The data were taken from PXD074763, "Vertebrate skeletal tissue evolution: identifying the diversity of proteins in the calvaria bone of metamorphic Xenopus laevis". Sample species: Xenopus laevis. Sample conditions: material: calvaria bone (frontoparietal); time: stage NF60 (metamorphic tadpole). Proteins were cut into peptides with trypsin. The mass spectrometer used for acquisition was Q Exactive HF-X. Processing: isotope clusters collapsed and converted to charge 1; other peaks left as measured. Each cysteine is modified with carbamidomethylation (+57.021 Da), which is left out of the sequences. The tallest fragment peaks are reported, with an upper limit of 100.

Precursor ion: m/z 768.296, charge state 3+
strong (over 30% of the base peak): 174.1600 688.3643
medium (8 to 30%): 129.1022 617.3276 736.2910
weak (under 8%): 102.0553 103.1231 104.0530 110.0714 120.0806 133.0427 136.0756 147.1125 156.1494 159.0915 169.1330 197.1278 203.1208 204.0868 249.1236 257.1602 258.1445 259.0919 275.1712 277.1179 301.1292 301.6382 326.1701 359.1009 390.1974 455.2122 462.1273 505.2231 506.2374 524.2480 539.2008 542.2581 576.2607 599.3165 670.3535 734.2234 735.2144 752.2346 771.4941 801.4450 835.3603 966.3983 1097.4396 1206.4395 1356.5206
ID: ESCCNTPVEEMMVCADDQK 0.99
Modified residues: only the fixed ones
Chemical formula: C88H143N25O37S5
Monoisotopic mass: 2301.8680 Da
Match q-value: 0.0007
Observed mass: 2301.866 Da
Residues the ladder does not order: E1-T6, P7-E10
Assignments: 102.0553 (a1) | 104.0530 (imm. M) | 129.1022 (y1-18) | 133.0427 (imm. C(cam)) | 147.1125 (y1) | 257.1602 (y2-18) | 258.1445 (y2-17) | 275.1712 (y2) | 359.1009 (b3-18) | 390.1974 (y3) | 505.2231 (y4) | 576.2607 (y5) | 734.2234 (b6-18) | 736.2910 (y6) | 752.2346 (b6) | 835.3603 (y7) | 966.3983 (y8) | 1097.4396 (y9) | 1206.4395 (b10)